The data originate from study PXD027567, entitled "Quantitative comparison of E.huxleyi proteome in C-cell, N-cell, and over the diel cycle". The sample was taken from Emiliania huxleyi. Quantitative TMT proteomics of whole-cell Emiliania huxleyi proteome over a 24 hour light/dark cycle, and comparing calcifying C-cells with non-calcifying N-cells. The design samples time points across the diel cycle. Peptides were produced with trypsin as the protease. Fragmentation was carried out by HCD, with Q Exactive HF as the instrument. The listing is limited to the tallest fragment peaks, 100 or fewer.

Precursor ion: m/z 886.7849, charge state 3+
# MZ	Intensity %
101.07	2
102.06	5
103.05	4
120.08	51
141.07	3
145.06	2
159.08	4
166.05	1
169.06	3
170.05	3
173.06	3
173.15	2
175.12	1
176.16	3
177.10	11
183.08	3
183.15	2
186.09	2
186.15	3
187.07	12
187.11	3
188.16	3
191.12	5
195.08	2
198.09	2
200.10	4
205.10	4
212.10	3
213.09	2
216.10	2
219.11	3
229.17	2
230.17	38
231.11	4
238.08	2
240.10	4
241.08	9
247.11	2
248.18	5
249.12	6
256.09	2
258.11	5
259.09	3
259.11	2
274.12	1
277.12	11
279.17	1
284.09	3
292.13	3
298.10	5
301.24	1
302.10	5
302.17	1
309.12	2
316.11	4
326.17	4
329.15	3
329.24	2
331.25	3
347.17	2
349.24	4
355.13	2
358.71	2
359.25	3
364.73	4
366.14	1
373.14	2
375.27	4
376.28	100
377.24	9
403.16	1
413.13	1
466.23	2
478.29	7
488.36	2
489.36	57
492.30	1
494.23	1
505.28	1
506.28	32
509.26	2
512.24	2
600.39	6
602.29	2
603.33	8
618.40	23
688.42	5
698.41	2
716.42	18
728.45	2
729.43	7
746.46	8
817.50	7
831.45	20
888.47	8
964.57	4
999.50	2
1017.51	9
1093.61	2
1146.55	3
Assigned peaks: 376.28 [y1 +K[+229.1629]], 489.36 [y2 +I], 618.40 [y3 +E], 746.46 [y4 +Q], 817.50 [y5 +A], 964.57 [y6 +F], 1093.61 [y7 +E], 377.24 [b1 +[+229.1629]-F], 506.28 [b2 +E], 603.33 [b3 +P], 716.42 [b4 +L], 831.45 [b5 +D], 888.47 [b6 +G], 1017.51 [b7 +E], 1146.55 [b8 +E], 359.25 [y1-NH3], 600.39 [y3-H2O], 728.45 [y4-H2O], 729.43 [y4-NH3], 364.73 [y4-H2O^2+], 698.41 [b4-H2O], 999.50 [b7-H2O], 349.24 [a1], 478.29 [a2], 688.42 [a4], 141.07 [AS-H2O internal], 145.06 [SG internal], 159.08 [AS internal], 169.06 [GE-H2O internal], 173.06 [DG internal], 177.10 [GF-CO internal], 187.07 [GE internal], 191.12 [FA-CO internal], 198.09 [GAS-H2O internal], 200.10 [AQ internal], 205.10 [GF internal], 216.10 [GAS internal], 219.11 [FA internal], 240.10 [QE-H2O internal], 241.08 [EE-H2O internal], 249.12 [FE-CO internal], 258.11 [QE internal], 259.09 [EE internal], 259.11 [FE-H2O internal], 274.12 [SGF-H2O internal], 277.12 [FE internal], 284.09 [DGE-H2O internal], 292.13 [SGF internal], 298.10 [GEE-H2O internal], 302.10 [DGE internal], 316.11 [GEE internal], 326.17 [PLD internal], 329.15 [AQE internal], 347.17 [FAQ internal], 373.14 [GEEG internal], 512.24 [PLDGE internal], 101.07 [Q immonium], 102.06 [E immonium], 120.08 [F immonium], 230.17 [intact tag]
Leading candidate: [+229.1629]-FEPLDGEEGASGFEFAQEIK[+229.1629]
Confidence: firm
PTMs: a TMT 6/10/11-plex tag on the N-terminus and a TMT 6/10/11-plex tag on K20
Elemental formula: C115[13C]8H182N24[15N]2O39
Calculated monoisotopic mass: 2657.3267 Da
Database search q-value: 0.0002
Measured neutral mass: 2657.333 Da
Residues the ladder does not order: G9-F13